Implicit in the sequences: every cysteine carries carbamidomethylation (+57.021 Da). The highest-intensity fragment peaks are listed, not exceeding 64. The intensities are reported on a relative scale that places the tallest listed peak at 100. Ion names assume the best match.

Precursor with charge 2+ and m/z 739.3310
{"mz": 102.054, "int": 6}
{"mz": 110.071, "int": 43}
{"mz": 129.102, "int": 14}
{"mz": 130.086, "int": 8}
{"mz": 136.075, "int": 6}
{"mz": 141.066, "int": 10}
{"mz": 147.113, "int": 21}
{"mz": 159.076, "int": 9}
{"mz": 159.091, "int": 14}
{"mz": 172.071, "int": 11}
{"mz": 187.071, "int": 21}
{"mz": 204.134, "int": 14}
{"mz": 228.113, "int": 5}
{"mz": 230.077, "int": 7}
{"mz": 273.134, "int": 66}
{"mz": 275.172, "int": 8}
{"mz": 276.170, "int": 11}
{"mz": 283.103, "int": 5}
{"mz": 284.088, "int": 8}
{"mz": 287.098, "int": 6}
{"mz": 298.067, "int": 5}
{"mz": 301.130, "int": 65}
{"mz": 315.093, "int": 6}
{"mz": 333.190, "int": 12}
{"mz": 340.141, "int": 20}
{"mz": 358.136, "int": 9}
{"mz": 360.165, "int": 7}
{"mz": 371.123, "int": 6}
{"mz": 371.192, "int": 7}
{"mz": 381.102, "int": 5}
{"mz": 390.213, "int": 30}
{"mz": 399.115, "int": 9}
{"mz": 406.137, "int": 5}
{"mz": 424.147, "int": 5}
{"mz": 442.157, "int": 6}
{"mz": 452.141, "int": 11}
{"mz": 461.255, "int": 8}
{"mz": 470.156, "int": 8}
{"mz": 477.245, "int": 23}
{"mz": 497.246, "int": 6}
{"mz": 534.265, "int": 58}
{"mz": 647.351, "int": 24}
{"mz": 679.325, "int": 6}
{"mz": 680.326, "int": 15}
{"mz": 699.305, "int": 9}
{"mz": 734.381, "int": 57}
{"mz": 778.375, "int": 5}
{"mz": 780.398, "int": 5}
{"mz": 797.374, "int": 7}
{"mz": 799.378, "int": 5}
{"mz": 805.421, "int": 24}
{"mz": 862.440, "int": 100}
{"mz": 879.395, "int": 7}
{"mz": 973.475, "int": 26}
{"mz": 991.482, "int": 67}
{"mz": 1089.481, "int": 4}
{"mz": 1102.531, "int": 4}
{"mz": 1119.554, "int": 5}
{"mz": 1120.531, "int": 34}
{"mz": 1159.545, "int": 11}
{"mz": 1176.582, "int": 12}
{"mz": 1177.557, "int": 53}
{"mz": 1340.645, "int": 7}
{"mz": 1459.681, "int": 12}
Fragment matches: y9 (862.440) | y10 (991.482) | y5 (534.265) | y7 (734.381) | y12 (1177.557) | y11 (1120.531) | y3 (390.213) | y10-H2O (973.475) | y8 (805.421) | y6 (647.351) | y4 (477.245) | y1 (147.113) | b2 (187.071) | imm(W) (159.091) | y1-H2O (129.102) | y2 (333.190) | y12-H2O (1159.545) | internal-NG (172.071) | a2 (159.076) | b4 (358.136) | b3-NH3 (284.088) | y1-NH3 (130.086) | b5-NH3 (470.156) | internal-DN (230.077) | imm(E) (102.054) | internal-DNG (287.098) | b3-H2O (283.103)
Suggested sequence: ADNGEEGASLGSGWK
Estimated confidence: 99%
PTMs: none
Formula: C61H92N18O25
Monoisotopic mass: 1476.6481 Da
Bond coverage: 13 of 14
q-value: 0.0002
Measured neutral mass: 1476.647 Da
Order not fixed by the main ion series: A1-D2

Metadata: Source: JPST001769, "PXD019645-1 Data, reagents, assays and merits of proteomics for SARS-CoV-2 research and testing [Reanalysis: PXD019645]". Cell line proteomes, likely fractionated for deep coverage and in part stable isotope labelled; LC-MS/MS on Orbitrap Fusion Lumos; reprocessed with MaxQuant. Peptides were generated by digestion with trypsin. Measurements were performed with Orbitrap Fusion Lumos as the instrument.